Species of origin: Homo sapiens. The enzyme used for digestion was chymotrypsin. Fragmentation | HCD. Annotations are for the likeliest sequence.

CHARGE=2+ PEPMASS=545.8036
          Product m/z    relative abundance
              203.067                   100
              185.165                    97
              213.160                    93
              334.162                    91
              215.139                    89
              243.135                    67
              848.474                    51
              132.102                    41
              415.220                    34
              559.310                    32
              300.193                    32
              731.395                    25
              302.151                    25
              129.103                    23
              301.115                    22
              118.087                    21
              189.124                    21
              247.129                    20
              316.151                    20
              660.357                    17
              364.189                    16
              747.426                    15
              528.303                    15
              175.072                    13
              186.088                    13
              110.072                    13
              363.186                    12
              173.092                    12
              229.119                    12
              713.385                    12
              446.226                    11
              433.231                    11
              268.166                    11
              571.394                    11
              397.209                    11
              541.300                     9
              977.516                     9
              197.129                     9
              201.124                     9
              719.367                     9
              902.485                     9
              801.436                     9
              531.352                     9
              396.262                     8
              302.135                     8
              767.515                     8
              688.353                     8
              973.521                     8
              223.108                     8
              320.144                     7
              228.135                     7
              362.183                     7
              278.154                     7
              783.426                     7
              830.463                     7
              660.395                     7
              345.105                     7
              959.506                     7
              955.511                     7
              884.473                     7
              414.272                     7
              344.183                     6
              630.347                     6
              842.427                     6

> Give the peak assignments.
y1 118.087
y2 189.124
y5 531.352
y6 660.395
y7 747.426
y8 848.474
y9 977.516
b2 243.135
b3 344.183
b6 688.353
b7 801.436
b8 902.485
b9 973.521
y8-H2O 830.463
y9-H2O 959.506
b7-H2O 783.426
b8-H2O 884.473
b9-H2O 955.511
a2 215.139
a6 660.357
internal KITA 414.272
internal TSEK 446.226

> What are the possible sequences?
LETSEKITAV
ID confidence: secure, 99%

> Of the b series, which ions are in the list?
b2, b3, b6, b7, b8 and b9.